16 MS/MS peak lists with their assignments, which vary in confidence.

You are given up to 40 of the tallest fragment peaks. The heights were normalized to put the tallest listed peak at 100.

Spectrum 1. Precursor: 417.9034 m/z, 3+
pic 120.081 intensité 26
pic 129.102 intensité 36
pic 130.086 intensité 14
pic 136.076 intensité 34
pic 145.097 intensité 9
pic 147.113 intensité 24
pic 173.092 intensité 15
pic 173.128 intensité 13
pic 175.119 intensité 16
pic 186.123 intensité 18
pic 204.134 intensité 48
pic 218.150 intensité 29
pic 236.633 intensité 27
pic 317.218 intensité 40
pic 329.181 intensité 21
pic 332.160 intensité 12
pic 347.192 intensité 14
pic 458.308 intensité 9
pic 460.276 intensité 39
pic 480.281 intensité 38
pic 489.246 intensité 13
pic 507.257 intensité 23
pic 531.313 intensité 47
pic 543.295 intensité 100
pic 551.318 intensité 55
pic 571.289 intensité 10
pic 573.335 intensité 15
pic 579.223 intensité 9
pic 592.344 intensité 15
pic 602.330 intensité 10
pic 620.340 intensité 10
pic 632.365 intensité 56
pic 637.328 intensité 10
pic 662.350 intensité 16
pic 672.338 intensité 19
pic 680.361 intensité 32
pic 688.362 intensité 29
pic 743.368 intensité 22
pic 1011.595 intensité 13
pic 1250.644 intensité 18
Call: (cam)-YKASITALEAK (low, 60%); or YK(cam)ASITALEAK (very low, 15%); or none of these (very low, 25%)
Peaks accounted for (top candidate):
ion	m/z
y1-18	129.10
y1-17	130.09
Y immonium	136.08
y1	147.11
y2	218.15
y3-18	329.18
b2-17	332.16
y3	347.19
y4	460.28
b4-18	489.25
b4	507.26
y5	531.31
a5	592.34
b5-18	602.33
b5	620.34
y6	632.37

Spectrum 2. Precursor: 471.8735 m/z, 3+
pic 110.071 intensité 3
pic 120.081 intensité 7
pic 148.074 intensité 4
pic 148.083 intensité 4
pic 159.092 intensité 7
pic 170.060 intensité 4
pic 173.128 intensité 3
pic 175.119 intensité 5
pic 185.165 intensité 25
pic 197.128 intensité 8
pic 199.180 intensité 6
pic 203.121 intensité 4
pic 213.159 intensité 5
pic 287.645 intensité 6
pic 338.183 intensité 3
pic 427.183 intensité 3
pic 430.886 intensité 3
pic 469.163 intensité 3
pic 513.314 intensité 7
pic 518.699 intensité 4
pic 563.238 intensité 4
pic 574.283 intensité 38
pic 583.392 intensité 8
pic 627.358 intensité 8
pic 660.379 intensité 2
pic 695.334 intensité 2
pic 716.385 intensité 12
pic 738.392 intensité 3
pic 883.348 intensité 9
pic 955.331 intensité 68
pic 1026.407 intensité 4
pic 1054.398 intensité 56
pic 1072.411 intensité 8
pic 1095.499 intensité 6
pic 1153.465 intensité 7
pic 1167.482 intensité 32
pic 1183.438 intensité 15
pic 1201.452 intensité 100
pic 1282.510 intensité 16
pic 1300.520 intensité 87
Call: unassigned

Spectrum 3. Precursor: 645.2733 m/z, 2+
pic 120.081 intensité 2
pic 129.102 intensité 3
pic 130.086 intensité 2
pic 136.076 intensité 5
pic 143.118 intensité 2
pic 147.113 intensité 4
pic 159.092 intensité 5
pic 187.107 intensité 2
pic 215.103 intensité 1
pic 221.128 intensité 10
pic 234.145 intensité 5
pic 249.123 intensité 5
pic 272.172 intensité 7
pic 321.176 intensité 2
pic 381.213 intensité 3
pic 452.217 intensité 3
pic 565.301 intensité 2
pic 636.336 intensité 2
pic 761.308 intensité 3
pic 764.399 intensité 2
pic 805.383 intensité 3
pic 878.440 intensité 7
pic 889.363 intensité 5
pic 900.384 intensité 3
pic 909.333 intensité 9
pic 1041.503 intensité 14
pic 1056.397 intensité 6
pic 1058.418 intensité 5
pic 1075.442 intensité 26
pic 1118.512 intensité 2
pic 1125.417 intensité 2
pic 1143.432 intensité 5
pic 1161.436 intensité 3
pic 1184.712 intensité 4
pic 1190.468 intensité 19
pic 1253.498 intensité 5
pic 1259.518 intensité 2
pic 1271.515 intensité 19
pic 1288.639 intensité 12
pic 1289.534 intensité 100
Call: VDWQENDFSK, carrying a sodium ion in place of a proton (+21.982 Da) at an undetermined site (high, 90%)
Peaks accounted for:
ion	m/z
F immonium	120.08
y1-18	129.10
y1-17	130.09
y1	147.11
W immonium	159.09
a2	187.11
b2	215.10
y2	234.15
y3	381.21
y6	761.31
y7	889.36
b7	909.33
b8	1056.40
y8-17	1058.42
y8	1075.44
b9-18	1125.42
b9	1143.43
y9	1190.47
p	1289.53

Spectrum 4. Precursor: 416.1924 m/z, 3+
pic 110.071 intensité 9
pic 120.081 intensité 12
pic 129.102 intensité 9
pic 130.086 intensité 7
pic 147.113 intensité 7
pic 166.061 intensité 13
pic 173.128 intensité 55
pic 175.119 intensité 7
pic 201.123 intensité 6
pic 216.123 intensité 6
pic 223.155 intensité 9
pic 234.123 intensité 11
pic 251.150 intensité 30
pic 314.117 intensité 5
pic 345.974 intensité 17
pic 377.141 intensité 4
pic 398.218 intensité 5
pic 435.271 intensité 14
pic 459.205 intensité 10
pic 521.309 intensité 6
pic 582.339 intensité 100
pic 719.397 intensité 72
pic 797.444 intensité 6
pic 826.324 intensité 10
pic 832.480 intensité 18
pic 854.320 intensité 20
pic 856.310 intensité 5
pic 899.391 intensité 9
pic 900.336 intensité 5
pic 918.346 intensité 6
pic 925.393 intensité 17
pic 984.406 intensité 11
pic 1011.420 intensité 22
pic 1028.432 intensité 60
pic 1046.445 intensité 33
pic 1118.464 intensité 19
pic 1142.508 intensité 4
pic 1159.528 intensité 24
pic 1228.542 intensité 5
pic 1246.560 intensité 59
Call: SLEGTEAQVFK and a calcium ion in place of two protons (+37.947 Da), position not fixed by the fragments (high, 90%)
Peaks accounted for:
ion	m/z
F immonium	120.08
y1-18	129.10
y1-17	130.09
y1	147.11
a2	173.13
b2	201.12
y8^2	459.21
y4	521.31
a8	826.32
b8	854.32
y8-18	899.39
y9-18	1028.43
y9	1046.45
y10-17	1142.51
y10	1159.53
p	1246.56

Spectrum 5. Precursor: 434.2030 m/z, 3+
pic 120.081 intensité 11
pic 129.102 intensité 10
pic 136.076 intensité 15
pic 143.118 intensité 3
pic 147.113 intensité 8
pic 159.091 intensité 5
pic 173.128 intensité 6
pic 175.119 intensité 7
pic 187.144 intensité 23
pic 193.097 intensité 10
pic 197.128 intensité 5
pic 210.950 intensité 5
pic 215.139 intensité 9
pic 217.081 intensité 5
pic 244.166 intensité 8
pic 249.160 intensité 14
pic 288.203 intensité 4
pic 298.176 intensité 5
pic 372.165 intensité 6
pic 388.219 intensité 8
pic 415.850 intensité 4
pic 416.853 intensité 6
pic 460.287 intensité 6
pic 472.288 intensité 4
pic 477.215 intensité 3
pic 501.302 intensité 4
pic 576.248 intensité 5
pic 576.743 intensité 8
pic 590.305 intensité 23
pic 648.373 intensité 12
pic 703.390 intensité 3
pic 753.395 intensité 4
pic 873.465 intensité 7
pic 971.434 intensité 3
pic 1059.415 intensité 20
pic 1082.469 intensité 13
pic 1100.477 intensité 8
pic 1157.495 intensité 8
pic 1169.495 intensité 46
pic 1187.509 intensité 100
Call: LSEIDVSSEGVK with a calcium ion in place of two protons (+37.947 Da) (unlocalised) (very low, 30%); or none of these (moderate, 70%)
Peaks accounted for:
ion	m/z
y1-18	129.10
y1	147.11
a2	173.13
SE internal	217.08
y7^2	372.17
y9-18^2	477.22
y9	971.43
y10-18	1082.47
y10	1100.48
y11-18	1169.50
y11	1187.51

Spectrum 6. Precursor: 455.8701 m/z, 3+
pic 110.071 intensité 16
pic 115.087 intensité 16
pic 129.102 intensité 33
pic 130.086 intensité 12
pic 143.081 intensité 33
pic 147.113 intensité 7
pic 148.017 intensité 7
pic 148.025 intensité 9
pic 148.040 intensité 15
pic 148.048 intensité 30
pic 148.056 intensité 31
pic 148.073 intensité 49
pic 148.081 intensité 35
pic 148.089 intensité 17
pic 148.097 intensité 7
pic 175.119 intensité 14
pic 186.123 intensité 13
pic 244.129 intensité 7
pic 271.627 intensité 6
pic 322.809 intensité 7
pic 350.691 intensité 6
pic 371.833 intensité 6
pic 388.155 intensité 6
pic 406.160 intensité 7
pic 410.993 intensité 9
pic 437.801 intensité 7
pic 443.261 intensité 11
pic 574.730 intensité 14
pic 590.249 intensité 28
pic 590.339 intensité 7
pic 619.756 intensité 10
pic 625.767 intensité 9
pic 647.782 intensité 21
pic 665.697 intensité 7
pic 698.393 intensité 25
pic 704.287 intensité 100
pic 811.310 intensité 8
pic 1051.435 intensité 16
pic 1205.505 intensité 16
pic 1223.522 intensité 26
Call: AAATPESQEPQAK + a calcium ion in place of two protons (+37.947 Da) (site open) (high, 90%)
Peaks accounted for:
ion	m/z
a2	115.09
y1-18	129.10
y1-17	130.09
b2	143.08
y1	147.11
a3	186.12
AAT internal	244.13
y4	443.26
y12^2	647.78
y9	1051.44
y11-18	1205.51
y11	1223.52

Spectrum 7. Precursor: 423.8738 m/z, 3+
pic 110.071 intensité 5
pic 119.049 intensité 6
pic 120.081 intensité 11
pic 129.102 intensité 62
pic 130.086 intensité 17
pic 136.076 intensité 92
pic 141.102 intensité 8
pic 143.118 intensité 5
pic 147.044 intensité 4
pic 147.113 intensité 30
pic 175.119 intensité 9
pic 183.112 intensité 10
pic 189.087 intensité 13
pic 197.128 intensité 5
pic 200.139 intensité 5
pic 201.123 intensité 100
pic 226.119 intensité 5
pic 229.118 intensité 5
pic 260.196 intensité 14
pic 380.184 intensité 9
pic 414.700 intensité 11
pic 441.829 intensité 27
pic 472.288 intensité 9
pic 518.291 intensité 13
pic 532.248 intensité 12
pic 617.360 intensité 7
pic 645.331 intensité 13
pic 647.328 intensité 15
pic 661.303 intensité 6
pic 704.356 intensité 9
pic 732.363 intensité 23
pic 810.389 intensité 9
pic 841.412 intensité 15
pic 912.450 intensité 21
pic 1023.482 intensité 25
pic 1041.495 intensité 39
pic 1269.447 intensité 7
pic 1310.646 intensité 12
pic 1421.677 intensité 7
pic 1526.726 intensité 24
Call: DLEAH(cam)IDSANK (low, 50%); or DLEAHID(cam)SANK (very low, 20%); or none of these (very low, 30%)
Peaks accounted for (top candidate):
ion	m/z
H immonium	110.07
y1-18	129.10
y1-17	130.09
y1	147.11
a2	201.12
b2	229.12
y6	647.33
y7	841.41
y8	912.45
y9-18	1023.48
y9	1041.50

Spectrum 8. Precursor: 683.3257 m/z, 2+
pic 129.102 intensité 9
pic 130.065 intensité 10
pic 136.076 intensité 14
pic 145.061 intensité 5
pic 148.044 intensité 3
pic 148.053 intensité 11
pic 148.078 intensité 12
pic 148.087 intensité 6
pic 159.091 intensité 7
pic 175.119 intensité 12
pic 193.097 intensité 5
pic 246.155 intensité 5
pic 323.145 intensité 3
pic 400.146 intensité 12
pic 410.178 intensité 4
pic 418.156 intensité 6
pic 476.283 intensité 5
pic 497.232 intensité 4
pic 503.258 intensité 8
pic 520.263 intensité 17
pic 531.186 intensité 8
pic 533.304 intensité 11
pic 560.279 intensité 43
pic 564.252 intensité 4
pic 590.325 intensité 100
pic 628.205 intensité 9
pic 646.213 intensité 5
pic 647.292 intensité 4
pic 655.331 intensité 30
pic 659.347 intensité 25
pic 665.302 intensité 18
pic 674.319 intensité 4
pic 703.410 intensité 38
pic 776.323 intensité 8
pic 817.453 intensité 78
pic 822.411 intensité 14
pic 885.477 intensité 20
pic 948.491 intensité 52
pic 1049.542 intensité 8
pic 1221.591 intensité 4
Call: SGS(fo)GTMNLGGSLTR (moderate, 80%); or none of these (very low, 20%)
Peaks accounted for:
ion	m/z
b2	145.06
y1	175.12
b5-18	400.15
b5	418.16
y4	476.28
b6-18	531.19
y5	533.30
y6	590.33
b7-17	646.21
p-18^2	674.32
y7	703.41
b8	776.32
y8	817.45
y9	948.49
y10	1049.54
y12	1221.59

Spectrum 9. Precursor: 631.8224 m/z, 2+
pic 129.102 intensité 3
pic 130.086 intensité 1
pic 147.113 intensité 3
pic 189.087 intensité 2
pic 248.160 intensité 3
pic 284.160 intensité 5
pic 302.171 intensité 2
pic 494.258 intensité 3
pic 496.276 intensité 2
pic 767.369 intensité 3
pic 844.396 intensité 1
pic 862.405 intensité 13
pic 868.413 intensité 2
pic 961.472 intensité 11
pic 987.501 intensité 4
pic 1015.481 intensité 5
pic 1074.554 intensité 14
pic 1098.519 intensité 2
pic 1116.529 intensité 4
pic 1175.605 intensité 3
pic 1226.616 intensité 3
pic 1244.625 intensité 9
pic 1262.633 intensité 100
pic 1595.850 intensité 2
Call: STLVGH(cam)DTFTK (low, 60%); or STLVGHD(cam)TFTK (very low, 15%); or none of these (very low, 25%)
Peaks accounted for (top candidate):
ion	m/z
y1-18	129.10
y1-17	130.09
y1	147.11
b2	189.09
y2	248.16
b3-18	284.16
b3	302.17
y4	496.28
b7	767.37
y7-18	844.40
y7	862.41
b8	868.41
y8	961.47
b9	1015.48
y9	1074.55
b10-18	1098.52
b10	1116.53
y10	1175.61
p	1262.63

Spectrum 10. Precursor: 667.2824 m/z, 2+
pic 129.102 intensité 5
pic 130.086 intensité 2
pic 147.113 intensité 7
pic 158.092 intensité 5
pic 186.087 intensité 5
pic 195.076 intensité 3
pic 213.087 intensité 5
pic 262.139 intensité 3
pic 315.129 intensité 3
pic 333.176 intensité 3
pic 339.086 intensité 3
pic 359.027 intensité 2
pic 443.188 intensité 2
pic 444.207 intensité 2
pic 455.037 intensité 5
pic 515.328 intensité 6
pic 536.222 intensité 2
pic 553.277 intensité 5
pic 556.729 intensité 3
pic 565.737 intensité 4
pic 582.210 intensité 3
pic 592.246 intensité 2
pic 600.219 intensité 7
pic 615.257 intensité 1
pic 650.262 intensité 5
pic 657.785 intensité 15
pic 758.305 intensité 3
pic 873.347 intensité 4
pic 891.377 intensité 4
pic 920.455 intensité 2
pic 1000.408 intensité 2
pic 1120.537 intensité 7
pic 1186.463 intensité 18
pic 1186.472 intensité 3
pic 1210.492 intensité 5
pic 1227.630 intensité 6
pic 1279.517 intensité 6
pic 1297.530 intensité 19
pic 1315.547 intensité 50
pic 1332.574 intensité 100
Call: NAEQYKDQADK with an aluminium ion in place of three protons (+23.958 Da) (unlocalised) (high, 90%)
Peaks accounted for:
ion	m/z
y1-18	129.10
y1-17	130.09
y1	147.11
a2	158.09
b2	186.09
y2	262.14
b3	315.13
y3	333.18
b4	443.19
y4-17	444.21
y9-18^2	565.74
y5-18	582.21
y5	600.22
y7	891.38

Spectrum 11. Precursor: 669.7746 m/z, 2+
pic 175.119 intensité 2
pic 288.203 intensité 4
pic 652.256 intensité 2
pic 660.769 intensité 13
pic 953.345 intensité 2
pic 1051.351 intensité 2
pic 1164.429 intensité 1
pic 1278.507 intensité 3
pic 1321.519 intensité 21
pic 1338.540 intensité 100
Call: NHEEEMKDLR + a calcium ion in place of two protons (+37.947 Da) (site open) (low, 40%); or none of these (low, 60%)
Peaks accounted for:
ion	m/z
y1	175.12
y2	288.20
p-18^2	660.77
b8	1051.35
b9	1164.43
p	1338.54

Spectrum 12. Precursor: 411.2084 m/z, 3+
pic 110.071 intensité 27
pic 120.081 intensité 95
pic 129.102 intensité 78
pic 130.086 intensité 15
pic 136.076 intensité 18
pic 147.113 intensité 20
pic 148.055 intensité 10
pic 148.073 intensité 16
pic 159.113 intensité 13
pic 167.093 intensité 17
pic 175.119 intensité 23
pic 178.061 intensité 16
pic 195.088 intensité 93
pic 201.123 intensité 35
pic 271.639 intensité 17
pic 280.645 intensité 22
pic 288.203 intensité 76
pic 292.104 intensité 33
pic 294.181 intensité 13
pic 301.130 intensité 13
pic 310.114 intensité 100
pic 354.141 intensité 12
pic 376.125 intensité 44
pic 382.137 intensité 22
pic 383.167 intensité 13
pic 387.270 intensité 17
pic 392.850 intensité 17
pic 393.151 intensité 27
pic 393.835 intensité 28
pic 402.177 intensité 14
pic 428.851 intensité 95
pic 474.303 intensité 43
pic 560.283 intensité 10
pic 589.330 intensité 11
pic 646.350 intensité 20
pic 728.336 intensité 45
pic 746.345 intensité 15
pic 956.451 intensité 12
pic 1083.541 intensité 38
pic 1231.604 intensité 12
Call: FKD(-h2o)LGEEHFK (low, 55%); or FKDLGE(-h2o)EHFK (very low, 30%); or none of these (very low, 15%)
Peaks accounted for (top candidate):
ion	m/z
H immonium	110.07
F immonium	120.08
y1-18	129.10
y1-17	130.09
y1	147.11
y4-18^2	271.64
y4^2	280.65
y2	294.18
y4	560.28
y6-18	728.34
y6	746.35
y8	956.45
p	1231.60

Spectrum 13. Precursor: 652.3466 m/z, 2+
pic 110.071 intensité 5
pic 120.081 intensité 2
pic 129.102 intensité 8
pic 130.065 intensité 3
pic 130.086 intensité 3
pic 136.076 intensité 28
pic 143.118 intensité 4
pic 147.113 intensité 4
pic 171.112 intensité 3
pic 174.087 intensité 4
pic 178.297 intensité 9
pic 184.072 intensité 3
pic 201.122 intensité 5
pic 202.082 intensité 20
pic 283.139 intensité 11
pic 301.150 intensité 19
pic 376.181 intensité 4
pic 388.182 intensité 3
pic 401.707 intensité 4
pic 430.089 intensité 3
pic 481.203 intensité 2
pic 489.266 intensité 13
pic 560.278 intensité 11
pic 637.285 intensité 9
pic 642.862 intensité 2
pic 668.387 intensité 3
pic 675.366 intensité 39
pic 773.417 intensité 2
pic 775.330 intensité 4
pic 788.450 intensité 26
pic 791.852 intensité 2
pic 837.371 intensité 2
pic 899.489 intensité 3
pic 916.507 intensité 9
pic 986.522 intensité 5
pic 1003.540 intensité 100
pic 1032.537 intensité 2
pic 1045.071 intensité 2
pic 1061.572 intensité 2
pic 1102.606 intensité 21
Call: NSVSQISVLS(fo)GGK (high, 85%); or none of these (very low, 15%)
Peaks accounted for:
ion	m/z
y1-18	129.10
y1-17	130.09
y1	147.11
a2	174.09
b2-18	184.07
IS internal	201.12
b2	202.08
b3-18	283.14
b3	301.15
y4	376.18
b4	388.18
y5	489.27
y7	675.37
y8	788.45
y9-17	899.49
y9	916.51
y10-17	986.52
y10	1003.54
y11	1102.61

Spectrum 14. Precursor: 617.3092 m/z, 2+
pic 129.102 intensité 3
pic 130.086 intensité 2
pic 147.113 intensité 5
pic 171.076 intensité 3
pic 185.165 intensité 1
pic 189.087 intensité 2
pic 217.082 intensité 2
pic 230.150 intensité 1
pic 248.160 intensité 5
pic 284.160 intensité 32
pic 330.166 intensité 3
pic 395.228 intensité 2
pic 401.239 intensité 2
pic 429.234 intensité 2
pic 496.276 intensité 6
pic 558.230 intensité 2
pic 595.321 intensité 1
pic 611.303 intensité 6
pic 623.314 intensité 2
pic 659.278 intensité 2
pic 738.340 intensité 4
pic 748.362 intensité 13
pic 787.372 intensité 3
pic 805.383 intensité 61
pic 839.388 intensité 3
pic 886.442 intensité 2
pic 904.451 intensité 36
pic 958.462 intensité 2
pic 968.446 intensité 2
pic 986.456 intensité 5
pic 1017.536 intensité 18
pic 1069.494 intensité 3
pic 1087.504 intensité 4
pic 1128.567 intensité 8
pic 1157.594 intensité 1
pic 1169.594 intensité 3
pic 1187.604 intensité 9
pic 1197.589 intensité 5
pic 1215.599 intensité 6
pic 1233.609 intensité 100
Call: ST(fo)LVGHDTFTK (low, 50%); or S(fo)TLVGHDTFTK (very low, 30%); or (fo)-STLVGHDTFTK (very low, 5%)
Peaks accounted for (top candidate):
ion	m/z
y1-18	129.10
y1-17	130.09
y1	147.11
a2	189.09
b2	217.08
y2-18	230.15
y2	248.16
b3	330.17
y3	395.23
a4	401.24
b4	429.23
y4	496.28
a6	595.32
y5	611.30
b6	623.31
b7	738.34
y6	748.36
y7-18	787.37
y7	805.38
b8	839.39
y8-18	886.44
y8	904.45
a9	958.46
b9-18	968.45
b9	986.46
y9	1017.54
b10-18	1069.49
b10	1087.50
y10-18	1128.57
p	1233.61

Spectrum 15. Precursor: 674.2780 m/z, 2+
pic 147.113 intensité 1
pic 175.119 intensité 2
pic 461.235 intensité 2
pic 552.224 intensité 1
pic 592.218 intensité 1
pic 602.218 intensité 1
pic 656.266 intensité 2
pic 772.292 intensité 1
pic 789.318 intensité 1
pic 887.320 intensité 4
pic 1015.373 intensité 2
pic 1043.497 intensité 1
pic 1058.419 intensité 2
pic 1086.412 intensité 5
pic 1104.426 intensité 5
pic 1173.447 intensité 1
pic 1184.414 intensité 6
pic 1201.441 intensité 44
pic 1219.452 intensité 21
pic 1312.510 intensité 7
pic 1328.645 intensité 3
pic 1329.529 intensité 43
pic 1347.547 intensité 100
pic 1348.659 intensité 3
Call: NAEQYKDQADK + a calcium ion in place of two protons (+37.947 Da) (site open) (low, 40%); or none of these (low, 60%)
Peaks accounted for:
ion	m/z
y1	147.11
y4	461.24
b10-18^2	592.22
b7	887.32
b8	1015.37
a9	1058.42
b9	1086.41
a10	1173.45
b10-17	1184.41
b10	1201.44
p	1347.55

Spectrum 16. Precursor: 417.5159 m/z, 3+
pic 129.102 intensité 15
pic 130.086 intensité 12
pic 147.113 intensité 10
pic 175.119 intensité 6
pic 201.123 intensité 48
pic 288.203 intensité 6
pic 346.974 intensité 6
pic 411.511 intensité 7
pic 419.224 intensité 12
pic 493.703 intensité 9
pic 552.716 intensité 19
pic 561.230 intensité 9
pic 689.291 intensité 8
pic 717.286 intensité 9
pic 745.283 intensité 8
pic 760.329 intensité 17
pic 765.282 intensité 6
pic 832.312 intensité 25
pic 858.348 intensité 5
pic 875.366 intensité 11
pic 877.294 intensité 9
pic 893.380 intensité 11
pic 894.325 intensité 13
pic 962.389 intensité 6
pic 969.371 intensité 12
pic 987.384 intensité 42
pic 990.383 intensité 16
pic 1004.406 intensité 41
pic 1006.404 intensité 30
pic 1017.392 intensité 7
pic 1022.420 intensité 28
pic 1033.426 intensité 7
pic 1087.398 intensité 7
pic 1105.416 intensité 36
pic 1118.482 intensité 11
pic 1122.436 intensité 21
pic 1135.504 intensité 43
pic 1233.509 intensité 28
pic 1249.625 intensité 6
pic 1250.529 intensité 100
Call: DLEAHIDSANK, carrying a calcium ion in place of two protons (+37.947 Da) at an undetermined site (high, 90%)
Peaks accounted for:
ion	m/z
y1-18	129.10
y1-17	130.09
y1	147.11
a2	201.12
p-18^3	411.51
y4	419.22
b10^2	552.72
a6	689.29
b6	717.29
b7	832.31
a9	962.39
b9	990.38
y9-18	1004.41
y9	1022.42
b10-17	1087.40
y10-17	1118.48
y10	1135.50
p	1250.53

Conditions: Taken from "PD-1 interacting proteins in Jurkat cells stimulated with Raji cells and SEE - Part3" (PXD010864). organism=Homo sapiens. The protease used was trypsin. The peptides were measured on Orbitrap Fusion Lumos. Where isotope peaks gave a fragment's charge, it was converted to its singly charged m/z.